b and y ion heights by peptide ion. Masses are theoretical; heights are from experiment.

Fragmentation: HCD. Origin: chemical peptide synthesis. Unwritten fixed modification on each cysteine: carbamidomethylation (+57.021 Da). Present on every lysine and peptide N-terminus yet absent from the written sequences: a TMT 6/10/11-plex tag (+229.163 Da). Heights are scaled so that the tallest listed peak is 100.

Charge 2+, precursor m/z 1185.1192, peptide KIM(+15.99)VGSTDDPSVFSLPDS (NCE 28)
(221.0768,1) y(2)
(318.1296,88) y(3)
(431.2137,20) y(4)
(587.4281,5) b(1)
(665.3141,10) y(6)
(700.5121,5) b(2)
(711.3892,100) b(9)(2+)
(759.9155,5) b(10)(2+)
(764.3825,1) y(7)
(803.4316,32) b(11)(2+)
(847.5475,2) b(3)
(852.9658,79) b(12)(2+)
(926.4999,75) b(13)(2+)
(946.6160,5) b(4)
(948.4673,19) y(9)
(970.0160,96) b(14)(2+)
(1026.5580,76) b(15)(2+)
(1063.4943,1) y(10)
(1075.0844,1) b(16)(2+)
(1090.6694,2) b(6)
(1132.5979,14) b(17)(2+)
(1191.7172,2) b(7)
(1306.7441,9) b(8)
(1421.7710,25) b(9)
(1605.8558,1) b(11)
(1704.9242,5) b(12)
(1851.9927,1) b(13)

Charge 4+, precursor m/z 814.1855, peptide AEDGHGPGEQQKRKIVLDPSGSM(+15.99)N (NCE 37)
(133.0608,18) y(1)
(280.0962,14) y(2)
(301.2073,4) b(1)
(367.1282,4) y(3)
(370.1823,9) b(5)(2+)
(398.6930,8) b(6)(2+)
(424.1497,2) y(4)
(430.2499,6) b(2)
(511.1817,1) y(5)
(540.2514,1) b(9)(2+)
(545.2769,32) b(3)
(602.2983,18) b(4)
(608.2344,21) y(6)
(736.0814,2) b(14)(3+)
(739.3572,8) b(5)
(773.7761,5) b(15)(3+)
(781.4321,1) y(12)(2+)
(796.3787,5) b(6)
(806.7989,8) b(16)(3+)
(844.4935,5) b(17)(3+)
(882.8359,100) b(18)(3+)
(944.1974,4) b(20)(3+)
(963.2047,6) b(21)(3+)
(992.2153,7) b(22)(3+)
(1079.4955,2) b(9)
(1209.6947,2) b(16)(2+)

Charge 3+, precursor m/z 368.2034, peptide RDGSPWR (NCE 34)
(175.1190,88) y(1)
(193.6393,15) b(1)(2+)
(229.6292,46) y(3)(2+)
(251.1528,50) b(2)(2+)
(273.1452,4) y(4)(2+)
(279.6635,12) b(3)(2+)
(323.1795,51) b(4)(2+)
(361.1983,35) y(2)
(371.7059,22) b(5)(2+)
(458.2510,100) y(3)
(464.7455,30) b(6)(2+)
(545.2831,10) y(4)
(602.3045,27) y(5)
(645.3517,4) b(4)
(717.3315,11) y(6)

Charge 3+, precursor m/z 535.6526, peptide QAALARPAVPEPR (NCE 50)
(175.1190,84) y(1)
(272.1717,100) y(2)
(358.2288,27) b(1)
(420.7663,6) b(6)(2+)
(429.2659,38) b(2)
(469.2927,3) b(7)(2+)
(498.2671,12) y(4)
(500.3030,53) b(3)
(504.8112,9) b(8)(2+)
(554.3455,2) b(9)(2+)
(597.3355,3) y(5)
(613.3871,26) b(4)
(667.3931,2) b(11)(2+)
(668.3726,7) y(6)
(684.4242,10) b(5)
(765.4254,14) y(7)

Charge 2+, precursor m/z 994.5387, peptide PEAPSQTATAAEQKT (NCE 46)
(327.2230,3) b(1)
(456.2656,100) b(2)
(477.3234,10) y(2)
(527.3027,31) b(3)
(605.3820,7) y(3)
(624.3555,3) b(4)
(711.3875,4) b(5)
(734.4246,5) y(4)
(805.4617,4) y(5)
(839.4460,9) b(6)
(876.4988,4) y(6)
(940.4937,3) b(7)
(977.5465,3) y(7)
(1011.5308,3) b(8)
(1048.5836,3) y(8)

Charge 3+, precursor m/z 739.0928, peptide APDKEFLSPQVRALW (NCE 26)
(205.0972,15) y(1)
(301.2073,67) b(1)
(318.1812,6) y(2)
(435.2532,3) y(7)(2+)
(435.7761,10) b(4)(2+)
(500.2974,47) b(5)(2+)
(513.2870,100) b(3)
(545.3195,5) y(4)
(573.8316,37) b(6)(2+)
(630.3737,63) b(7)(2+)
(673.8896,70) b(8)(2+)
(786.4453,10) b(10)(2+)
(835.9796,6) b(11)(2+)
(851.9957,90) y(12)(2+)
(869.4992,16) y(7)
(956.5312,14) y(8)
(958.0356,44) y(14)(2+)
(1069.6152,7) y(9)
(1216.6837,5) y(10)

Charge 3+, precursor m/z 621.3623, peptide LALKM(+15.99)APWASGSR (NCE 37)
(175.1190,56) y(1)
(262.1510,5) y(2)
(319.1725,13) y(3)
(343.2543,54) b(1)
(380.6905,7) y(7)(2+)
(406.2045,16) y(4)
(414.2914,51) b(2)
(442.8203,61) b(4)(2+)
(477.2416,21) y(5)
(516.3380,16) b(5)(2+)
(527.3754,29) b(3)
(551.8566,27) b(6)(2+)
(663.3209,15) y(6)
(668.3557,3) y(10)(2+)
(724.8977,2) y(11)(2+)
(760.3737,100) y(7)
(772.4572,6) b(10)(2+)
(831.4108,39) y(8)
(844.4839,8) b(12)(2+)
(978.4462,4) y(9)